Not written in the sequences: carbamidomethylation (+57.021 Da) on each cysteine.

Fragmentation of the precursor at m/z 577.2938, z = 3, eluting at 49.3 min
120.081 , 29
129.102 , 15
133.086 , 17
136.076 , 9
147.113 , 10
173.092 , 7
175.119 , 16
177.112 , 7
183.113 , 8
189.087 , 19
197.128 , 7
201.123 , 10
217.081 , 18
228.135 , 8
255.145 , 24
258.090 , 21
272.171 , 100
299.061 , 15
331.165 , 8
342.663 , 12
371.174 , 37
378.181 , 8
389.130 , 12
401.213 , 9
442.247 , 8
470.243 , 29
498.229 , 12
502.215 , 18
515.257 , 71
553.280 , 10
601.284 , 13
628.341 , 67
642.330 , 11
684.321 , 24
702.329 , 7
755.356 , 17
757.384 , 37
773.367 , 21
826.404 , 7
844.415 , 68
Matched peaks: 175.119: y(1) +R | 272.171: y(2) +P | 401.213: y(3) +E | 515.257: y(4) +N | 628.341: y(5) +L | 757.384: y(6) +E | 844.415: y(7) +S | 389.130: b(3) +MPC | 502.215: b(4) +L | 601.284: b(5) +V | 702.329: b(6) +T | 773.367: b(7) +A | 255.145: y(2)-NH3 | 498.229: y(4)-NH3 | 826.404: y(7)-H2O | 684.321: b(6)-H2O | 755.356: b(7)-H2O | 173.092: internal TA | 183.113: internal VT-H2O | 189.087: internal SE-CO | 201.123: internal VT | 217.081: internal SE | 228.135: internal LN | 258.090: internal PC | 371.174: internal PCL | 470.243: internal PCLV | 642.330: internal PCLVTA
Sequences that fit:
- MPCLVTALSELNEPR, probability 0.99
Mods: only the fixed ones
Calculated monoisotopic mass: 1728.8539 Da
Precursor mass error: +3.3 ppm
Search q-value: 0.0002
Protein's organism: Roseburia intestinalis

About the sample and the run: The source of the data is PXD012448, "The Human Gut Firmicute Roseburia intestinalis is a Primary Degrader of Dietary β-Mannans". Source organism: Roseburia intestinalis L1-82. The sample: strain: L1-82; genome: PRJNA30005; medium: YCFA with 0.5% acetylated galactoglucomannan; time: mid-exponential phase. Digestion: trypsin. Instrument: Q Exactive; fragmentation: HCD.